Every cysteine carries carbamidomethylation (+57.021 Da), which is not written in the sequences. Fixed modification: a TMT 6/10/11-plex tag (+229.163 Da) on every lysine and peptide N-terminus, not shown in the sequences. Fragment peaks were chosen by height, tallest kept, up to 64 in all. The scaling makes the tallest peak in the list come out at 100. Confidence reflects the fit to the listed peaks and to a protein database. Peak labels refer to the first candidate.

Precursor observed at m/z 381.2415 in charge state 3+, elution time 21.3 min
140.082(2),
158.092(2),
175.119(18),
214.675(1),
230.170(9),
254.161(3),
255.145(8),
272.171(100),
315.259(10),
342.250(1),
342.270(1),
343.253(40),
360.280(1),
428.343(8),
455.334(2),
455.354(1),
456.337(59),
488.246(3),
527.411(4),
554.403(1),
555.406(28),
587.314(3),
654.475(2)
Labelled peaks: 175.119 y1 | 272.171 y2 | 488.246 y4 | 587.314 y5 | 343.253 b1 | 456.337 b2 | 555.406 b3 | 654.475 b4 | 158.092 y1-NH3 | 254.161 y2-H2O | 255.145 y2-NH3 | 315.259 a1 | 428.343 a2 | 527.411 a3 | 230.170 tag ion
Proposed sequence: LIVVTDPR
Assignment confidence: 99%
PTMs: only the fixed ones
Elemental formula: C49[13C]4H93N12[15N]O14
Calculated mass: 1140.7069 Da
Bond coverage: 6 of 7
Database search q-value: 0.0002
Source protein: Small ribosomal subunit protein uS2 (RPS0, G0RYF9)
Order taken from the database: T5-D6

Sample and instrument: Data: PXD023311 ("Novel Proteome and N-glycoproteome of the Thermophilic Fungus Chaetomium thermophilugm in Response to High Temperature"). The sample was taken from Thermochaetoides thermophila. Proteolysis was carried out with trypsin. The peptide ions were fragmented by HCD; the mass spectrometer was Q Exactive Plus.